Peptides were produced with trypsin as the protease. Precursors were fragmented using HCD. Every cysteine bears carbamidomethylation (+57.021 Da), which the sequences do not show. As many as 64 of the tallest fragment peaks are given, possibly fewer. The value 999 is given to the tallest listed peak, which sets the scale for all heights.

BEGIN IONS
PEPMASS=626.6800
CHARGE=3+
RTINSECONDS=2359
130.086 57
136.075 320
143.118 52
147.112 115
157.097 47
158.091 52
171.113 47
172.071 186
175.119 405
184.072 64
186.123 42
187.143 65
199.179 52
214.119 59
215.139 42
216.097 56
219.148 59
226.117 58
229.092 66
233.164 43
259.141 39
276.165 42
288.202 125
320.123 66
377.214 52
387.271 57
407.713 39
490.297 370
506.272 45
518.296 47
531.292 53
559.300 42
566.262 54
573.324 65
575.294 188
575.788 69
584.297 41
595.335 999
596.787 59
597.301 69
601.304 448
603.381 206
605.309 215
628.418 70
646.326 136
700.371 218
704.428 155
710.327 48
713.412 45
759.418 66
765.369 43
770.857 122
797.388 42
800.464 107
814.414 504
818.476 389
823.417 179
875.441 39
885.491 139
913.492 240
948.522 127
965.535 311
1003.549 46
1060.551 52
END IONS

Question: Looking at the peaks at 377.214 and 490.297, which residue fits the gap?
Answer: gap=113.083; residue=leucine or isoleucine (L/I); residue mass=113.084

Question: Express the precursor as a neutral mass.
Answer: Neutral mass = 3 × (m/z − 1.00728) = 1877.018 Da.

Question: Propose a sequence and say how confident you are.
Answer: [Carbamyl]-RKGTDVNVFNTILTTR (prob. 99%)

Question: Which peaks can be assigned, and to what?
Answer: {"y1-NH3": 158.091, "y1": 175.119, "internal KG": 186.123, "internal TI-CO": 187.143, "internal VN": 214.119, "internal TI": 215.139, "internal NT": 216.097, "y2-NH3": 259.141, "y2": 276.165, "y3": 377.214, "b7^2+": 407.713, "y4": 490.297, "b5": 601.304, "y5": 603.381, "b6": 700.371, "y6": 704.428, "b7-NH3": 797.388, "y7-H2O": 800.464, "b7": 814.414, "y7": 818.476, "a8": 885.491, "b8": 913.492, "y8-NH3": 948.522, "y8": 965.535, "b9": 1060.551}

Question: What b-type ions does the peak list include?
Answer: b5, b6, b7, b8 and b9.

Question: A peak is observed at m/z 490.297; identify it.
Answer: Ion: y4. m/z: 490.297. Corresponds to the last 4 residues (LTTR), charge 1+.

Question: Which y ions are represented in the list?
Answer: y1, y2, y3, y4, y5, y6, y7 and y8.